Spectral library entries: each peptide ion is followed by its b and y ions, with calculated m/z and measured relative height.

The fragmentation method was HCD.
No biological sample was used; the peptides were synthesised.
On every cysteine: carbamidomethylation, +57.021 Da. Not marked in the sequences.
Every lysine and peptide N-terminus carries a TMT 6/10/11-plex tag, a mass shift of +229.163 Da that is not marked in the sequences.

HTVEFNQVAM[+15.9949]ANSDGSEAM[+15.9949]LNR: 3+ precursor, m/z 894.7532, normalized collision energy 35
picco 175.119 int. 190 y(1)
picco 234.642 int. 40 b(2)^2
picco 284.176 int. 60 b(3)^2
picco 289.162 int. 110 y(2)
picco 348.698 int. 440 b(4)^2
picco 367.229 int. 250 b(1)
picco 402.246 int. 140 y(3)
picco 422.232 int. 270 b(5)^2
picco 468.277 int. 310 b(2)
picco 479.253 int. 640 b(6)^2
picco 543.282 int. 1000 b(7)^2
picco 567.345 int. 450 b(3)
picco 592.817 int. 210 b(8)^2
picco 620.318 int. 140 y(5)
picco 628.335 int. 70 b(9)^2
picco 696.388 int. 930 b(4)
picco 701.853 int. 20 b(10)^2
picco 749.361 int. 60 y(6)
picco 794.393 int. 10 b(12)^2
picco 836.393 int. 50 y(7)
picco 843.456 int. 420 b(5)
picco 893.415 int. 230 y(8)
picco 957.499 int. 590 b(6)
picco 1008.441 int. 110 y(9)
picco 1085.558 int. 460 b(7)
picco 1095.474 int. 140 y(10)
picco 1184.626 int. 210 b(8)
picco 1209.516 int. 140 y(11)
picco 1255.663 int. 130 b(9)
picco 1280.554 int. 110 y(12)
picco 1402.699 int. 20 b(10)
picco 1427.589 int. 30 y(13)
picco 1498.626 int. 40 y(14)

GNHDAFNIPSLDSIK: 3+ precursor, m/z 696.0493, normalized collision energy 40
picco 269.650 int. 140 b(3)^2
picco 287.192 int. 20 b(1)
picco 327.164 int. 1000 b(4)^2
picco 362.682 int. 720 b(5)^2
picco 376.276 int. 360 y(1)
picco 401.235 int. 130 b(2)
picco 436.217 int. 110 b(6)^2
picco 489.360 int. 90 y(2)
picco 493.238 int. 180 b(7)^2
picco 538.294 int. 80 b(3)
picco 549.780 int. 20 b(8)^2
picco 576.392 int. 270 y(3)
picco 653.320 int. 220 b(4)
picco 691.419 int. 140 y(4)
picco 724.358 int. 90 b(5)
picco 804.503 int. 60 y(5)
picco 871.426 int. 50 b(6)
picco 891.535 int. 80 y(6)
picco 985.469 int. 120 b(7)
picco 988.588 int. 160 y(7)

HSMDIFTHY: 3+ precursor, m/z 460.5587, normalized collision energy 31
picco 182.081 int. 90 y(1)
picco 184.118 int. 180 b(1)^2
picco 227.634 int. 340 b(2)^2
picco 293.154 int. 40 b(3)^2
picco 319.140 int. 700 y(2)
picco 350.668 int. 840 b(4)^2
picco 367.229 int. 640 b(1)
picco 407.210 int. 140 b(5)^2
picco 420.188 int. 280 y(3)
picco 454.261 int. 820 b(2)
picco 531.268 int. 30 b(7)^2
picco 567.256 int. 410 y(4)
picco 585.302 int. 170 b(3)
picco 680.340 int. 160 y(5)
picco 700.329 int. 1000 b(4)
picco 795.367 int. 320 y(6)
picco 813.413 int. 300 b(5)
picco 960.481 int. 100 b(6)
picco 1013.440 int. 20 y(8)

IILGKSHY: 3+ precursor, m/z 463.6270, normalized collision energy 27
picco 182.081 int. 60 y(1)
picco 319.140 int. 110 y(2)
picco 343.254 int. 30 b(1)
picco 406.172 int. 40 y(3)
picco 410.729 int. 40 y(5)^2
picco 456.338 int. 70 b(2)
picco 467.271 int. 40 y(6)^2
picco 492.355 int. 310 b(5)^2
picco 523.813 int. 20 y(7)^2
picco 535.871 int. 1000 b(6)^2
picco 569.422 int. 30 b(3)
picco 604.400 int. 240 b(7)^2
picco 820.451 int. 10 y(5)

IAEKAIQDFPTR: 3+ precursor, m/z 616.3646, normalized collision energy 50
picco 175.119 int. 700 y(1)
picco 276.167 int. 50 y(2)
picco 343.254 int. 360 b(1)
picco 373.219 int. 230 y(3)
picco 414.291 int. 230 b(2)
picco 450.800 int. 300 b(4)^2
picco 486.318 int. 330 b(5)^2
picco 520.288 int. 1000 y(4)
picco 542.860 int. 80 b(6)^2
picco 543.334 int. 270 b(3)
picco 606.889 int. 30 b(7)^2
picco 635.315 int. 40 y(5)
picco 664.403 int. 130 b(8)^2
picco 763.373 int. 40 y(6)
picco 876.457 int. 40 y(7)
picco 900.592 int. 30 b(4)
picco 947.495 int. 50 y(8)
picco 971.629 int. 10 b(5)

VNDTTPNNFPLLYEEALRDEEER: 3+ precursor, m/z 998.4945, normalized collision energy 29
picco 175.119 int. 460 y(1)
picco 304.162 int. 680 y(2)
picco 329.239 int. 340 b(1)
picco 417.191 int. 30 y(6)^2
picco 433.204 int. 160 y(3)
picco 443.282 int. 100 b(2)
picco 509.252 int. 190 y(8)^2
picco 558.308 int. 770 b(3)
picco 562.247 int. 460 y(4)
picco 573.773 int. 200 y(9)^2
picco 638.294 int. 30 y(10)^2
picco 659.356 int. 170 b(4)
picco 677.274 int. 110 y(5)
picco 719.826 int. 50 y(11)^2
picco 760.404 int. 690 b(5)
picco 881.436 int. 170 y(14)^2
picco 946.459 int. 20 y(7)
picco 954.971 int. 80 y(15)^2
picco 971.500 int. 120 b(7)
picco 1011.992 int. 70 y(16)^2
picco 1085.542 int. 250 b(8)
picco 1117.540 int. 520 y(18)^2
picco 1146.539 int. 50 y(9)
picco 1159.105 int. 70 b(18)^2
picco 1168.064 int. 220 y(19)^2
picco 1216.618 int. 430 b(19)^2
picco 1218.588 int. 1000 y(20)^2
picco 1232.611 int. 340 b(9)
picco 1276.101 int. 90 y(21)^2
picco 1281.140 int. 160 b(20)^2
picco 1333.122 int. 360 y(22)^2
picco 1345.661 int. 470 b(21)^2
picco 1410.182 int. 380 b(22)^2
picco 1438.645 int. 40 y(11)
picco 1442.748 int. 40 b(11)
picco 1551.729 int. 30 y(12)
picco 1555.832 int. 40 b(12)
picco 1761.865 int. 50 y(14)

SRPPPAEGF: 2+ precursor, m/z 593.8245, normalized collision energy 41
picco 166.086 int. 952 y(1)
picco 223.108 int. 548 y(2)
picco 317.202 int. 119 b(1)
picco 334.208 int. 333 b(4)^2
picco 382.734 int. 405 b(5)^2
picco 418.253 int. 333 b(6)^2
picco 473.303 int. 452 b(2)
picco 482.774 int. 476 b(7)^2
picco 511.285 int. 190 b(8)^2
picco 617.293 int. 1000 y(6)
picco 714.346 int. 881 y(7)
picco 835.499 int. 214 b(6)
picco 870.447 int. 71 y(8)
picco 964.541 int. 214 b(7)
picco 1021.563 int. 119 b(8)

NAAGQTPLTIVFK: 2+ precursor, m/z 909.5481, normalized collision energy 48
picco 344.213 int. 1000 b(1)
picco 376.276 int. 370 y(1)
picco 415.250 int. 760 b(2)
picco 486.287 int. 480 b(3)
picco 523.344 int. 360 y(2)
picco 543.309 int. 420 b(4)
picco 622.413 int. 190 y(3)
picco 671.367 int. 500 b(5)
picco 735.497 int. 50 y(4)
picco 772.415 int. 270 b(6)
picco 836.544 int. 40 y(5)
picco 869.468 int. 10 b(7)
picco 982.552 int. 40 b(8)
picco 1046.681 int. 40 y(7)
picco 1083.600 int. 20 b(9)

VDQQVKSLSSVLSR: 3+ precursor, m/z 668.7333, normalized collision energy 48
picco 175.119 int. 840 y(1)
picco 262.151 int. 160 y(2)
picco 329.239 int. 360 b(1)
picco 375.235 int. 110 y(3)
picco 444.266 int. 1000 b(2)
picco 474.303 int. 70 y(4)
picco 561.336 int. 80 y(5)
picco 572.324 int. 320 b(3)
picco 578.858 int. 200 b(6)^2
picco 603.374 int. 30 y(9)^2
picco 622.374 int. 170 b(7)^2
picco 648.367 int. 130 y(6)
picco 652.909 int. 40 y(10)^2
picco 678.916 int. 80 b(8)^2
picco 700.383 int. 410 b(4)
picco 716.938 int. 20 y(11)^2
picco 722.432 int. 120 b(9)^2
picco 761.452 int. 80 y(7)
picco 765.948 int. 70 b(10)^2
picco 780.967 int. 30 y(12)^2
picco 799.451 int. 160 b(5)
picco 838.481 int. 20 y(13)^2
picco 848.484 int. 140 y(8)
picco 1205.741 int. 30 y(9)

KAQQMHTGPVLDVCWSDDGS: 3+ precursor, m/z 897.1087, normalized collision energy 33
picco 106.050 int. 20 y(1)
picco 163.071 int. 30 y(2)
picco 278.098 int. 30 y(3)
picco 294.218 int. 20 b(1)^2
picco 393.125 int. 30 y(4)
picco 457.795 int. 30 b(4)^2
picco 480.157 int. 50 y(5)
picco 523.315 int. 90 b(5)^2
picco 587.428 int. 60 b(1)
picco 591.845 int. 300 b(6)^2
picco 642.368 int. 220 b(7)^2
picco 666.237 int. 40 y(6)
picco 670.879 int. 260 b(8)^2
picco 719.405 int. 100 b(9)^2
picco 768.940 int. 350 b(10)^2
picco 786.524 int. 20 b(3)
picco 825.482 int. 250 b(11)^2
picco 826.267 int. 30 y(7)
picco 882.995 int. 1000 b(12)^2
picco 914.582 int. 40 b(4)
picco 932.529 int. 310 b(13)^2
picco 1012.545 int. 140 b(14)^2
picco 1045.623 int. 60 b(5)
picco 1182.682 int. 70 b(6)
picco 1283.729 int. 30 b(7)

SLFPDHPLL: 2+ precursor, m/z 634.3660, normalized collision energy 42
picco 245.186 int. 190 y(2)
picco 317.202 int. 310 b(1)
picco 342.239 int. 130 y(3)
picco 430.286 int. 630 b(2)
picco 463.750 int. 210 b(6)^2
picco 512.277 int. 20 b(7)^2
picco 577.355 int. 800 b(3)
picco 674.407 int. 20 b(4)
picco 789.434 int. 1000 b(5)
picco 926.493 int. 50 b(6)